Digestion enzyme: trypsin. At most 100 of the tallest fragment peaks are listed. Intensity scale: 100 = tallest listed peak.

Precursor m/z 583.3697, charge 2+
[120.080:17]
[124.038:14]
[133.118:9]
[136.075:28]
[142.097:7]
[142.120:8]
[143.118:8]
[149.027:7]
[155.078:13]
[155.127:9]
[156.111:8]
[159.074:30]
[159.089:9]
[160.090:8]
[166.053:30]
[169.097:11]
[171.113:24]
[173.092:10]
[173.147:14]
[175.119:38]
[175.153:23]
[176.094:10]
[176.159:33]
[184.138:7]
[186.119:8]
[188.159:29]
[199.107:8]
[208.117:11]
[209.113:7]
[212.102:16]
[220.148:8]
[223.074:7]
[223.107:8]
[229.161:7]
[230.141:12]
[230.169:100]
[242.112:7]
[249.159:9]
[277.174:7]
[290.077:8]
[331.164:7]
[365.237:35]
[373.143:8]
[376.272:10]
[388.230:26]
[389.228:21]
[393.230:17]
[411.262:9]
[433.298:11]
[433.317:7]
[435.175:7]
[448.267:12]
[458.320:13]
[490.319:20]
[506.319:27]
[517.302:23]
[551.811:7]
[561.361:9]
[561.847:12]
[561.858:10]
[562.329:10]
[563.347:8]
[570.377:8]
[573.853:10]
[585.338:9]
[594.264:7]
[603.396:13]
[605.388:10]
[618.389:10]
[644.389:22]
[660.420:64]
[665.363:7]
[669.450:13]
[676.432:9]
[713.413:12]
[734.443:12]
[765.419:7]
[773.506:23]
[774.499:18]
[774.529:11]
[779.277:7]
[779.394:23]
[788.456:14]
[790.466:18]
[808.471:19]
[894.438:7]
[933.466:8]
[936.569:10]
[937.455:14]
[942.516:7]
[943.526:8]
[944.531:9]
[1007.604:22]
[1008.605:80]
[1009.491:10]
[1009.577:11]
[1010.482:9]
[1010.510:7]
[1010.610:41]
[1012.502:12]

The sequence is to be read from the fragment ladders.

The precursor ion (m/z 583.3697, charge 2+) has a neutral mass of 1164.725 Da.

With water plus a proton (19.018) as the starting point, the y ladder from the C-terminus reads:
y1 376.272: +357.254 = K(+229.16)
y2 433.298: +57.026 = G
y3 490.319: +57.021 = G
y4 603.396: +113.077 = L/I
y5 660.420: +57.024 = G
y6 773.506: +113.086 = L/I
The gap from the last y ion to the whole peptide (MH+) is 392.23, which corresponds to Y with the terminal +229.16

The b-ion series, read from the N-terminus, with a start of 1.007 (one proton):
b1 393.230: +392.223 = Y with the terminal +229.16
b2 506.319: +113.089 = L/I
b3 563.347: +57.028 = G
b4 676.432: +113.085 = L/I
b? 790.466: +114.034 = perhaps N, or G + G
Gap between the last b ion and the whole peptide (MH+, less water): 357.26 = K(+229.16)

The matched peptide is [+229.1629]-YIGLGGK[+229.1629], calculated mass 1164.727 Da. The steps do not tell L from I, so the letters chosen there are not shown by the ladders.

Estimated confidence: very likely
Marked peaks:
376.272	y1
433.298	y2
490.319	y3
603.396	y4
660.420	y5
773.506	y6
393.230	b1
506.319	b2
563.347	b3
676.432	b4
790.466	b6
365.237	a1
136.075	imm. Y
230.169	intact tag